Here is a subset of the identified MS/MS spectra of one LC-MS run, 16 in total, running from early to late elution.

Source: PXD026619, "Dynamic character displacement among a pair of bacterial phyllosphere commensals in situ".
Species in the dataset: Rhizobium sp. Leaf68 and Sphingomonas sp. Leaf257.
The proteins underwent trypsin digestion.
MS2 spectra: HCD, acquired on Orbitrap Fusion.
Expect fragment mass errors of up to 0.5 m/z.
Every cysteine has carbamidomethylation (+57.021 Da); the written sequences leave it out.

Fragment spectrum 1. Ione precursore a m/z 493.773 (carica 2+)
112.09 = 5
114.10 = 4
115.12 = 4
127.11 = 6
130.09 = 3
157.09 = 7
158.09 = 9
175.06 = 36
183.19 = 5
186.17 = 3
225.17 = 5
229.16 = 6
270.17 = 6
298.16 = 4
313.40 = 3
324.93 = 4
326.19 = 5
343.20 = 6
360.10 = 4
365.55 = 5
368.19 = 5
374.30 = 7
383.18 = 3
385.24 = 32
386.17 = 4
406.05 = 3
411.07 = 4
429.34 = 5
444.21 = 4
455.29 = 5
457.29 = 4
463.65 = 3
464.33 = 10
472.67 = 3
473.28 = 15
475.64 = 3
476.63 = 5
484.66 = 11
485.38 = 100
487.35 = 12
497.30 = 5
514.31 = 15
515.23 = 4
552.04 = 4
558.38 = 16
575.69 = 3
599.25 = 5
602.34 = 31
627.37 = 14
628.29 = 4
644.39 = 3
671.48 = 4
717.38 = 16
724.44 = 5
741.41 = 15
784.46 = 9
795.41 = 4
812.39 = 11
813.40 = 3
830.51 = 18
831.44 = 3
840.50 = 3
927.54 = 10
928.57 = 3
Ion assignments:
y1-H2O 157.09
y1-NH3 158.09
y1 175.06
y2-NH3 229.16
b2 270.17
y3-NH3 343.20
b3-NH3 368.19
b3 385.24
b3 iso1 386.17
y4-H2O 455.29
y4 473.28
precursor-H2O^2+ 484.66
b4-NH3 497.30
b4 514.31
b4 iso1 515.23
y5 602.34
b5 627.37
b5 iso1 628.29
y6 717.38
b6-NH3 724.44
b6 741.41
a7 784.46
b7-NH3 795.41
b7 812.39
y7 830.51
y7 iso1 831.44
Matches:
  RLDELNAR, probability 99%
Chemical formula: C40H71N15O14
Cleavages seen: 7 of 7

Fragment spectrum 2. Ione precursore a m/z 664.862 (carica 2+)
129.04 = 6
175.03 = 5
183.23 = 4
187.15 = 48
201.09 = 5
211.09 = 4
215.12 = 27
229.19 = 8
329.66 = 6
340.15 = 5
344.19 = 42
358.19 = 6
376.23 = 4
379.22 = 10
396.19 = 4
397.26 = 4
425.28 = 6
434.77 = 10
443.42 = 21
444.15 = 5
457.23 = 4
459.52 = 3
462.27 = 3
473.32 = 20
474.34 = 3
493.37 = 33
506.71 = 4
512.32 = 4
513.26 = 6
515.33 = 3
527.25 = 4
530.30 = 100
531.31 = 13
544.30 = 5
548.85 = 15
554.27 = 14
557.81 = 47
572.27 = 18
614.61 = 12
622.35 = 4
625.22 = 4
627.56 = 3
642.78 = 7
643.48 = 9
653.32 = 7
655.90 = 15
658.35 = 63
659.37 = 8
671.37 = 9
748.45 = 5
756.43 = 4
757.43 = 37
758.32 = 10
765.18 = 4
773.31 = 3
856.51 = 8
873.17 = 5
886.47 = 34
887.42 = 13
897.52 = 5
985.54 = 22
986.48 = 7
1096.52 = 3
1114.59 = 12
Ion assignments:
y1 175.03
a2 187.15
b2 215.12
y7^2+ 329.66
b3 344.19
y4-H2O 358.19
y4 376.23
y8^2+ 379.22
b4-H2O 425.28
y9-H2O^2+ 434.77
y5 473.32
y5 iso1 474.34
y10^2+ 493.37
y6-H2O 512.32
y6-NH3 513.26
y6 530.30
y6 iso1 531.31
a5 544.30
y11-H2O^2+ 548.85
b5-H2O 554.27
y11^2+ 557.81
b5 572.27
y12^2+ 614.61
b6-H2O 653.32
precursor-H2O^2+ 655.90
y7 658.35
y7 iso1 659.37
b6 671.37
y8 757.43
y8 iso1 758.32
b8 856.51
y9 886.47
y9 iso1 887.42
y10 985.54
y10 iso1 986.48
y11-H2O 1096.52
y11 1114.59
Matches:
  TLEVEVKGPGSGR, probability 99%
Chemical formula: C56H97N17O20
Cleavages seen: 10 of 12

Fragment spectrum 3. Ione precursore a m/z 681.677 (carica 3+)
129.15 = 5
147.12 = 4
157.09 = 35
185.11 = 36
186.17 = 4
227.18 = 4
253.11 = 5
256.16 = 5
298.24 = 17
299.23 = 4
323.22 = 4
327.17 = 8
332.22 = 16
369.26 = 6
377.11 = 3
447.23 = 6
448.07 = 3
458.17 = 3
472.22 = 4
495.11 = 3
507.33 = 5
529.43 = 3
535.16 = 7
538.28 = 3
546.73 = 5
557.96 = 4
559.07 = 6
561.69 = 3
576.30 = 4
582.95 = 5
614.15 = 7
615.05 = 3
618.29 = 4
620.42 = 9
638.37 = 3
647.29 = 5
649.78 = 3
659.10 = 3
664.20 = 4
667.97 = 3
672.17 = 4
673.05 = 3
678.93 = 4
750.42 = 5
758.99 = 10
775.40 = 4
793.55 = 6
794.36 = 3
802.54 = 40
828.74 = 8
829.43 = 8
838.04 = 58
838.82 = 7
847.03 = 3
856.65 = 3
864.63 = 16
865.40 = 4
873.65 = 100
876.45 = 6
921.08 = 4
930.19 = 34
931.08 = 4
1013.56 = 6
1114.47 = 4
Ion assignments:
y1-H2O 129.15
y1 147.12
a2 157.09
b2 185.11
b3 298.24
y3 332.22
b4 369.26
y4 447.23
y10^2+ 557.96
y5 576.30
y17^3+ 620.42
y6 647.29
y12^2+ 678.93
y13^2+ 758.99
y7 775.40
y14^2+ 802.54
y15^2+ 838.04
y16-H2O^2+ 864.63
y16^2+ 873.65
y8 876.45
y17^2+ 930.19
y9 1013.56
y10 1114.47
Matches:
  ALIAASCELTHTKAEDGQK, probability 99%
Chemical formula: C85H143N25O31S
Cleavages seen: 15 of 18

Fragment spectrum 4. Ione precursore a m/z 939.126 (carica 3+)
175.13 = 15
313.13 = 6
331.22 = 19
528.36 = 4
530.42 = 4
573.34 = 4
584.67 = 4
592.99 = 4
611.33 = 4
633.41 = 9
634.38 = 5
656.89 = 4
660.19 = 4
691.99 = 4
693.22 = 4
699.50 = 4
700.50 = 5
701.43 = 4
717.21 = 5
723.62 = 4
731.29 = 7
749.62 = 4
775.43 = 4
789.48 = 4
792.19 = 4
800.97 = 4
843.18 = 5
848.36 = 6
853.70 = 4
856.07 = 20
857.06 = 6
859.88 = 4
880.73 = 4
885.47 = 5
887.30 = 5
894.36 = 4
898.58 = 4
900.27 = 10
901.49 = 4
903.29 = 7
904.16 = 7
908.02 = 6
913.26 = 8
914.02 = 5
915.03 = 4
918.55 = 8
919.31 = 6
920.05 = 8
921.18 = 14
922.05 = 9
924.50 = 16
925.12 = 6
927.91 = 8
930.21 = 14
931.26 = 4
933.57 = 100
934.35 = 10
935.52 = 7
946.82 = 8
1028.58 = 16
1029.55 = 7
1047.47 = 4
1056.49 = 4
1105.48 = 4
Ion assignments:
y1 175.13
y2 331.22
y13^2+ 749.62
y15^2+ 856.07
b16^2+ 924.50
b18^2+ 1028.58
b10 1105.48
Matches:
  TGVIYQGRDDVNQWQSAHAAATDRR, probability 90%
Chemical formula: C118H183N41O40
Cleavages seen: 6 of 24

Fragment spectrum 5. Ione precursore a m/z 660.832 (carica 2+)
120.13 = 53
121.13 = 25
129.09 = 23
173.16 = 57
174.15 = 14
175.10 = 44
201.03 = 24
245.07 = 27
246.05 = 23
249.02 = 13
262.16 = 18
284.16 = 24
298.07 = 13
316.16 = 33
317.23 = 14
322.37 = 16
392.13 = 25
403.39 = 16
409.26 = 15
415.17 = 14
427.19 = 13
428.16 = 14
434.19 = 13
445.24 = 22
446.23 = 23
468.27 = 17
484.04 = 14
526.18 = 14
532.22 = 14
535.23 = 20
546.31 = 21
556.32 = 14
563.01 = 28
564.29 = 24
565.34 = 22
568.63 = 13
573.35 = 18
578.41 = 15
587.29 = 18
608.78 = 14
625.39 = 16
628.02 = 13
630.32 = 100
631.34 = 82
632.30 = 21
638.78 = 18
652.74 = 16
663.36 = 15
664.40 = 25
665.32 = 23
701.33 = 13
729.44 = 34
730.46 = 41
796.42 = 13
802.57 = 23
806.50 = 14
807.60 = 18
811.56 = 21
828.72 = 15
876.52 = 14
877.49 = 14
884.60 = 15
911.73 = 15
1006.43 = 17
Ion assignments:
immonium F 120.13
a2 173.16
y1 175.10
b2 201.03
b3-H2O 298.07
b3 316.16
y3 317.23
b4-H2O or y4-H2O 427.19
y4 or b4 445.24
y5-NH3 556.32
a5 564.29
y5 573.35
y6 630.32
a6 663.36
y7 729.44
y8 876.52
Matches:
  SLDEFVGQQAAR, probability 99%
Chemical formula: C56H89N17O20
Cleavages seen: 8 of 11

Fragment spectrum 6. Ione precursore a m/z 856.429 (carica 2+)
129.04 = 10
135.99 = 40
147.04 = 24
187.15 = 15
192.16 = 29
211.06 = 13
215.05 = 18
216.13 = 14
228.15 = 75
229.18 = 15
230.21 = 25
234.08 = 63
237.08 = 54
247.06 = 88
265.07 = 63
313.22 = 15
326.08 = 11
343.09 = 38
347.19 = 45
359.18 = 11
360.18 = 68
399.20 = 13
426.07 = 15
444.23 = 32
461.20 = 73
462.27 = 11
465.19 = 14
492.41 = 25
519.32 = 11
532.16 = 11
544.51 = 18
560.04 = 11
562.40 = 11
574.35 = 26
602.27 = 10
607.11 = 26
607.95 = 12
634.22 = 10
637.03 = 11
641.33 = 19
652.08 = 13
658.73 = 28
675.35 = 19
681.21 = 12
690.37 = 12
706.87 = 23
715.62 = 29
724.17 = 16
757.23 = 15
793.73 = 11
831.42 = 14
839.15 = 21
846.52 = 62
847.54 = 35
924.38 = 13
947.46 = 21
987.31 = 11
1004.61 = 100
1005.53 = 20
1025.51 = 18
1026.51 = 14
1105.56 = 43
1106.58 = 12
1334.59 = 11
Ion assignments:
y1-H2O 129.04
y1 147.04
y2 234.08
a2 237.08
b2-H2O 247.06
b2 265.07
y3 347.19
b3-H2O 360.18
y4-NH3 444.23
y4 461.20
y4 iso1 462.27
y5 574.35
b5 607.11
b5 iso1 607.95
y6 675.35
b6-H2O 690.37
y8 846.52
y9 947.46
y10 1004.61
y10 iso1 1005.53
y11 1105.56
y11 iso1 1106.58
y13 1334.59
Matches:
  YTINDTGTGNTLNLSK, probability 99%
Chemical formula: C72H118N20O28
Cleavages seen: 12 of 15

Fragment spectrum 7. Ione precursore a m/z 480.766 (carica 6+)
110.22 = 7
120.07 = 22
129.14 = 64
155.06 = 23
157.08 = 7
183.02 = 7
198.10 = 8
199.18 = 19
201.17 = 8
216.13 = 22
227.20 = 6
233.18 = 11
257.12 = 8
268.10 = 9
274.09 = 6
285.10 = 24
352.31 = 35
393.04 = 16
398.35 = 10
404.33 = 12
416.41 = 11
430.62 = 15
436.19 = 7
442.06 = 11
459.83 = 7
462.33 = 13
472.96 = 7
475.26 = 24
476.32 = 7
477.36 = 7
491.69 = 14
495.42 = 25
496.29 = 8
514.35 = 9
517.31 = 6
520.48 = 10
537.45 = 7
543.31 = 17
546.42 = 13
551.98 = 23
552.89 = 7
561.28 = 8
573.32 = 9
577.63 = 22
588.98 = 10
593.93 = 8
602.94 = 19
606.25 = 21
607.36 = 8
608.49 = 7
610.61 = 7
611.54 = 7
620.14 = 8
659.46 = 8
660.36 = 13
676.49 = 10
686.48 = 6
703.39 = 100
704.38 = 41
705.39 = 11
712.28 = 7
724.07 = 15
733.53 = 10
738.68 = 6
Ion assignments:
immonium H 110.22
immonium F 120.07
y1-H2O 157.08
b2-H2O 183.02
b2 201.17
y6^2+ 352.31
y3 404.33
y7^2+ 416.41
y8^2+ 459.83
y4 475.26
y4 iso1 476.32
y9^2+ 495.42
y10^2+ 551.98
y5 606.25
y5 iso1 607.36
y6 703.39
y6 iso1 704.38
Matches:
  EALLFHSEGRPGKIEIIASKPMATQR, probability 90%
Chemical formula: C127H211N37O37S
Cleavages seen: 9 of 25

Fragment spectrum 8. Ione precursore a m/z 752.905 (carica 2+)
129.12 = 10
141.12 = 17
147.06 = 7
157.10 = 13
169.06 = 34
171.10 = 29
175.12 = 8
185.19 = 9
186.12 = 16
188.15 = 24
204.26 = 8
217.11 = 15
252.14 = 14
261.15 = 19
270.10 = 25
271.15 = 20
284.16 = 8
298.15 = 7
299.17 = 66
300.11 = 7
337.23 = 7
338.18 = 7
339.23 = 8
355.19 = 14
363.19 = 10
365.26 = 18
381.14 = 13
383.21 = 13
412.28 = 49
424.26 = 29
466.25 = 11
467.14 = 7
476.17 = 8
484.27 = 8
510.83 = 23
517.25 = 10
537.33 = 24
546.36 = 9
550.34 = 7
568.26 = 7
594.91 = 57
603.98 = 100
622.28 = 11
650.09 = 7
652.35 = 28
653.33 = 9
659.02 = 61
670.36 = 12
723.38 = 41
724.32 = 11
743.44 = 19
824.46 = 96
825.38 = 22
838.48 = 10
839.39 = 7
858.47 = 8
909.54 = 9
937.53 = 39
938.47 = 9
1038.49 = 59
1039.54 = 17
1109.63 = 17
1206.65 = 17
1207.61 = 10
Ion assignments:
y1-H2O 129.12
y1 147.06
b2 171.10
y2-H2O 186.12
y2 204.26
y3 261.15
b3 299.17
y4 424.26
y5 537.33
y11-H2O^2+ 546.36
b6-H2O 550.34
b6 568.26
y12-H2O^2+ 594.91
y12^2+ 603.98
y6 652.35
y6 iso1 653.33
y13-H2O^2+ 659.02
y7 723.38
y7 iso1 724.32
y8 824.46
y8 iso1 825.38
y9 937.53
y9 iso1 938.47
y10 1038.49
y10 iso1 1039.54
y11 1109.63
y12 1206.65
y12 iso1 1207.61
Matches:
  IGQPATITADIYGGK, probability 99%
Chemical formula: C67H109N17O22
Cleavages seen: 13 of 14

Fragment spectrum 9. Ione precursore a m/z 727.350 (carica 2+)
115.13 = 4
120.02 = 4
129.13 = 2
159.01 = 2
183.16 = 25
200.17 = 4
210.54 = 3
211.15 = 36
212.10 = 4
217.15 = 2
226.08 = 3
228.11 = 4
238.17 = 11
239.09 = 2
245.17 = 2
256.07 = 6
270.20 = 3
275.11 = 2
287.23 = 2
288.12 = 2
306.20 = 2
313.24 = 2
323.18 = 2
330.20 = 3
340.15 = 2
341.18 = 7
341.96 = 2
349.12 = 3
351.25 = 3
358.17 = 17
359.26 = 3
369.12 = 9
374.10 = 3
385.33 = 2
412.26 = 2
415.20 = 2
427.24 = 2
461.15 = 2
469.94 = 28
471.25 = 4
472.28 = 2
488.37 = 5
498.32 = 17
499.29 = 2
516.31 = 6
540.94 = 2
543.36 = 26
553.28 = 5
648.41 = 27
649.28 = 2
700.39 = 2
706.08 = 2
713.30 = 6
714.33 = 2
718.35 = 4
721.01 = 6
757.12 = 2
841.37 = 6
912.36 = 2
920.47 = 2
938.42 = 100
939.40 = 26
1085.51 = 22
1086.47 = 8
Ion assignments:
immonium F 120.02
b2 159.01
a3 228.11
b3-H2O 238.17
b3 256.07
a4 341.18
y3 349.12
b4-H2O 351.25
b4 369.12
y8^2+ 469.94
a5 488.37
b5-H2O 498.32
b5 516.31
y9^2+ 543.36
y5 553.28
y11^2+ 648.41
y6 713.30
y6 iso1 714.33
precursor-H2O^2+ 718.35
y7 841.37
y8 938.42
y8 iso1 939.40
y9 1085.51
y9 iso1 1086.47
Matches:
  GTPLFPQCGFSSR, probability 99%
Chemical formula: C64H96N18O19S
Cleavages seen: 8 of 12

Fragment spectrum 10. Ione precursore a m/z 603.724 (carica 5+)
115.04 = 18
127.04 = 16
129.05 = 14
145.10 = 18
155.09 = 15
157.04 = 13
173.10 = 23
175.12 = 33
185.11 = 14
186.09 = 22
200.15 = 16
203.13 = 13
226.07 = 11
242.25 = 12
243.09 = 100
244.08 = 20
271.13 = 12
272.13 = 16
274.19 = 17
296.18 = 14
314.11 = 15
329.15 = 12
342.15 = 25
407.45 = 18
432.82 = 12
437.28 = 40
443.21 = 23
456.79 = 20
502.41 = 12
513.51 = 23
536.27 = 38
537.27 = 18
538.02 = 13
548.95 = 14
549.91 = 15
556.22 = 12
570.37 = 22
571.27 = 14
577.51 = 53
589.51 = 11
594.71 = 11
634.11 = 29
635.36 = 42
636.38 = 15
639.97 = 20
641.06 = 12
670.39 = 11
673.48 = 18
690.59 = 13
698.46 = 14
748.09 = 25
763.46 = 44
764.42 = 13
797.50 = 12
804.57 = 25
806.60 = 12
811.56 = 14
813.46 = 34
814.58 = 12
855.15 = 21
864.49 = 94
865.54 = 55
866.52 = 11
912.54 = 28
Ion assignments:
a2 145.10
b2-H2O 155.09
b2 173.10
y1 175.12
b3-H2O 226.07
y2 272.13
y10^2+ 548.95
y11^2+ 577.51
y13^2+ 698.46
y15^2+ 806.60
y7 813.46
y7 iso1 814.58
y16^2+ 855.15
y8 912.54
Matches:
  ATATTGTGIHAPVQPSEELGAIVGNEKLPR, probability 99%
Chemical formula: C130H216N38O44
Cleavages seen: 10 of 29

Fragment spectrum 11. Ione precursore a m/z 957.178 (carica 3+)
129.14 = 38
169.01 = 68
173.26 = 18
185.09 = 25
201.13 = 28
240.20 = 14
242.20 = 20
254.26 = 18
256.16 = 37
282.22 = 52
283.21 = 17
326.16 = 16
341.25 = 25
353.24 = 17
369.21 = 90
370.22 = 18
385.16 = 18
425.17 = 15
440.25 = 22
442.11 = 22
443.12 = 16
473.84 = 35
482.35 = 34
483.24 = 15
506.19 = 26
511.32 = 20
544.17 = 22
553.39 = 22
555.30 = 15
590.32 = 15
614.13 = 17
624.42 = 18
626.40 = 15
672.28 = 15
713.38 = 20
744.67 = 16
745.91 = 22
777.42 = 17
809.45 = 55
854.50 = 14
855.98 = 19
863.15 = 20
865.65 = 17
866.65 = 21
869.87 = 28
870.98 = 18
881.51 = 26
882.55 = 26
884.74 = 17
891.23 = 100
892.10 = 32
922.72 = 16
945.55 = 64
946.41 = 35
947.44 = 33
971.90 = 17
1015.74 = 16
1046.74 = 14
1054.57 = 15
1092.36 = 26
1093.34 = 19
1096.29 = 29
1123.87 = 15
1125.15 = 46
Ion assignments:
b2 201.13
a4 or b8^2+ 341.25
b4 369.21
b4 iso1 370.22
b5 482.35
y4 506.19
b6 553.39
b7 624.42
y7 777.42
y16^2+ 865.65
y9 945.55
y9 iso1 946.41
y21^2+ 1123.87
Matches:
  ISPAIAAGCSVILKPSEETPASAIAIM(+15.99)R, probability 90%
Chemical formula: C124H213N33O40S2
Cleavages seen: 9 of 27

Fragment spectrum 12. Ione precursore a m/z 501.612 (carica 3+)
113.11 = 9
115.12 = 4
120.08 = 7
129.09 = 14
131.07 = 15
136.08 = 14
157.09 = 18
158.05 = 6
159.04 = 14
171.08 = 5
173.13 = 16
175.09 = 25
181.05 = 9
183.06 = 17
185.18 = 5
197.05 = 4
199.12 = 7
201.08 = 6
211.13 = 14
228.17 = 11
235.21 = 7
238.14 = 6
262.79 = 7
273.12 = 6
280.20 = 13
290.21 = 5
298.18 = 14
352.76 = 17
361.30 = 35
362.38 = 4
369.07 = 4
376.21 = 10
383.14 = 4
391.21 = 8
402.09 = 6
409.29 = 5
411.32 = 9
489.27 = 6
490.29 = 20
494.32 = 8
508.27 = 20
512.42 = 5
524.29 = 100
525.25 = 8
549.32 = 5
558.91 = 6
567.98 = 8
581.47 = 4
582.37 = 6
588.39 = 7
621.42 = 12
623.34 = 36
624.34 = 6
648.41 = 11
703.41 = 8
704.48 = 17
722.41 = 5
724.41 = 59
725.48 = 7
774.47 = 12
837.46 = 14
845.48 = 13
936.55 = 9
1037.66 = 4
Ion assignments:
a2 131.07
immonium Y 136.08
y1-H2O 157.09
b2 159.04
y1 175.09
y3^2+ 181.05
a3 228.17
b3-H2O 238.14
y4^2+ 262.79
y2-NH3 273.12
y2 290.21
y3 361.30
y3 iso1 362.38
b10^2+ 490.29
y4 524.29
y4 iso1 525.25
b6-H2O 549.32
y10-H2O^2+ 558.91
y10^2+ 567.98
y5 623.34
b7-H2O 648.41
y6 724.41
y6 iso1 725.48
y7 837.46
y8 936.55
y9 1037.66
Matches:
  GTPLPTVITVYADR, probability 99%
Chemical formula: C68H111N17O21
Cleavages seen: 11 of 13

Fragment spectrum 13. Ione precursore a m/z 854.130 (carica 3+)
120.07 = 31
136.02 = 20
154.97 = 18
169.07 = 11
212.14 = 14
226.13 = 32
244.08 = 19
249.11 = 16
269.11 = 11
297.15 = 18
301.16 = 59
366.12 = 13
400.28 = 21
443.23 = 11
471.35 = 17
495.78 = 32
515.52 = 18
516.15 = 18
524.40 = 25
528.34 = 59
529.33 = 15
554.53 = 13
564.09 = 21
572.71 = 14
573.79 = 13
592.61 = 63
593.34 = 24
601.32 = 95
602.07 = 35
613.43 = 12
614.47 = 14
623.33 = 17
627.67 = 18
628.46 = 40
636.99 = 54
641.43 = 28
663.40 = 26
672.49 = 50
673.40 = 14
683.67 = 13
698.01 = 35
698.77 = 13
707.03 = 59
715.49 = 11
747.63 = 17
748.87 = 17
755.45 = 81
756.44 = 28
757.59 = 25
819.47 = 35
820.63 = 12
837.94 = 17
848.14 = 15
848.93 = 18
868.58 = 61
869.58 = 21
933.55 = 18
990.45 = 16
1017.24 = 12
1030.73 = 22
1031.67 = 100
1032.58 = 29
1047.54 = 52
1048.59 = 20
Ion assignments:
immonium F 120.07
immonium Y 136.02
a2 or y2-H2O 226.13
y2 244.08
y3 301.16
y4 400.28
y5 471.35
b9^2+ 495.78
b10^2+ 524.40
y6 528.34
y6 iso1 529.33
b5 or b12^2+ 601.32
b13^2+ 636.99
y7 641.43
b14-H2O^2+ 663.40
b14^2+ or b6 672.49
b15-H2O^2+ 707.03
y8 755.45
y8 iso1 756.44
b7 819.47
b7 iso1 820.63
b17-H2O^2+ 837.94
precursor-H2O^3+ 848.14
y9 868.58
y9 iso1 869.58
b8 933.55
b9 990.45
b20^2+ 1017.24
y10 1031.67
y10 iso1 1032.58
b10 1047.54
b10 iso1 1048.59
Matches:
  RPVTFAFNGGPGAASVYLNLGAVGPK, probability 99%
Chemical formula: C118H182N32O32
Cleavages seen: 14 of 25

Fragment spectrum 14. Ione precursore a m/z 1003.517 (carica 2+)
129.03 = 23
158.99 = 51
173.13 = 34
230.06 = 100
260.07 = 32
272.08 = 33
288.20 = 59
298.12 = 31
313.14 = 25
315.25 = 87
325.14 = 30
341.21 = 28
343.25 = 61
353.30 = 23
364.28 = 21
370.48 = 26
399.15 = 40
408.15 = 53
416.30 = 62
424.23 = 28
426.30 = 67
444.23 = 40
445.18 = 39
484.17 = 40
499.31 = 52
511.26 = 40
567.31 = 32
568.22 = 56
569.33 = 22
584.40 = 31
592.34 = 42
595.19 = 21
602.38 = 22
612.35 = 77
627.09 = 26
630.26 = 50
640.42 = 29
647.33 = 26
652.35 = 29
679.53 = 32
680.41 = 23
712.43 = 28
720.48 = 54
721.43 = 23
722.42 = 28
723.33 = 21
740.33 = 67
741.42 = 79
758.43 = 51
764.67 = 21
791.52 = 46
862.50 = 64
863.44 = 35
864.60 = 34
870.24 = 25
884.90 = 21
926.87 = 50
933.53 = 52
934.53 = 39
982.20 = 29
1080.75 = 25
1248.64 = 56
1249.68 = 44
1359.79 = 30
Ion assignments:
immonium W 158.99
b2 173.13
b3 230.06
a4 315.25
b4-H2O 325.14
b4 343.25
a5 416.30
b5-H2O 426.30
b5 444.23
y5 592.34
a6 602.38
b6-H2O 612.35
b6 630.26
y7 720.48
y7 iso1 721.43
b7-H2O 740.33
b7-NH3 741.42
b7 758.43
y8 791.52
y9 862.50
y9 iso1 863.44
y10 933.53
y10 iso1 934.53
y11 1080.75
y13 1248.64
y13 iso1 1249.68
Matches:
  TAGLTWQPAFAAAGAFQAAR, probability 99%
Chemical formula: C92H136N26O25
Cleavages seen: 12 of 19

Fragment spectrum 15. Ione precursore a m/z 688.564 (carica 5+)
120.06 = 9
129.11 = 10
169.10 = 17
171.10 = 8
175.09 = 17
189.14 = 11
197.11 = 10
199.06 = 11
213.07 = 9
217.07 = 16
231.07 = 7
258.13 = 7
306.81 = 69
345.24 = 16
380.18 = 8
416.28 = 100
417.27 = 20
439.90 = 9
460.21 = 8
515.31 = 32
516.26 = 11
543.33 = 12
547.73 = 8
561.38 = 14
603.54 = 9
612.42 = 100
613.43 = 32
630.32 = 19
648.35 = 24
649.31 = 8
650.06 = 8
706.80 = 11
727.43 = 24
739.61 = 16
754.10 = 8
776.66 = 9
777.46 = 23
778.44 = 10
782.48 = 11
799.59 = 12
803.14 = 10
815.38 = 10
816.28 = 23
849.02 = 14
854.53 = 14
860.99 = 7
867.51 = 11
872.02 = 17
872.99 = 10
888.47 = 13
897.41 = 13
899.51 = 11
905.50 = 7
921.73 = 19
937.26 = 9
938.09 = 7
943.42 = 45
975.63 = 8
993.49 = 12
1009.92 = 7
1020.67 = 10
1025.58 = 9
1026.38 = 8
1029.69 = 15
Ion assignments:
immonium F 120.06
y1 175.09
b2-NH3 197.11
y5^2+ 258.13
y6^2+ 306.81
y3 345.24
y4 416.28
y4 iso1 417.27
b8^2+ 439.90
b4 460.21
y5 515.31
y5 iso1 516.26
b5-H2O 543.33
b10^2+ 547.73
b5 561.38
y6 612.42
y6 iso1 613.43
b6-H2O 630.32
b6 648.35
b6 iso1 649.31
y7 727.43
b7 777.46
b7 iso1 778.44
b15^2+ 815.38
y16^2+ 849.02
b16^2+ 872.02
y25^3+ 888.47
y9 897.41
y17^2+ 905.50
b17^2+ 921.73
b26^3+ 943.42
b9 993.49
y19^2+ 1009.92
b19-H2O^2+ 1020.67
y10 1025.58
b19^2+ 1029.69
Matches:
  GRVFTSETDTEVVAHLVSEKVEQGLDPVAAVR, probability 99%
Chemical formula: C149H244N42O51
Cleavages seen: 20 of 31

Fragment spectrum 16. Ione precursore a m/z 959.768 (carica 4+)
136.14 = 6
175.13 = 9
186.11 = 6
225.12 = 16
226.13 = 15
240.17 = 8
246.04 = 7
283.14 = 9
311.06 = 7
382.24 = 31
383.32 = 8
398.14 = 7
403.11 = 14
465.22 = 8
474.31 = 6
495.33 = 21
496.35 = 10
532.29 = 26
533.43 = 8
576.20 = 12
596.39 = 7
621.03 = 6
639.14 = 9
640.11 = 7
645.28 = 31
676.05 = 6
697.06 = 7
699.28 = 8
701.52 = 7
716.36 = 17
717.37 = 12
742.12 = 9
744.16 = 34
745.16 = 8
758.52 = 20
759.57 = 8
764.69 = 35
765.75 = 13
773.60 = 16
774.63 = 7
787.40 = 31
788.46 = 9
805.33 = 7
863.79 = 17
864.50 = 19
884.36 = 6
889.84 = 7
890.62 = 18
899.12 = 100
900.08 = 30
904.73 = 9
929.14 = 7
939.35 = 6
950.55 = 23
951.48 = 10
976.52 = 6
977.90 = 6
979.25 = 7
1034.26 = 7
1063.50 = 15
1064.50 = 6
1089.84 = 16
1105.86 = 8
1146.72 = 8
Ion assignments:
immonium Y 136.14
y1 175.13
b2 225.12
y3 403.11
y4 532.29
y4 iso1 533.43
b12^2+ 639.14
y5 645.28
y6-NH3 699.28
y6 716.36
b14^2+ 744.16
b23^3+ 764.69
y15^2+ 773.60
y7 787.40
y7 iso1 788.46
b17^2+ 863.79
b18^2+ 899.12
y8 950.55
y8 iso1 951.48
b20^2+ 976.52
y9 1063.50
y9 iso1 1064.50
b22^2+ 1089.84
Matches:
  HSPATLAEEARLPLPAAAPGLNLPAGGSILYAALENNR, probability 90%
Chemical formula: C170H275N49O52
Cleavages seen: 16 of 37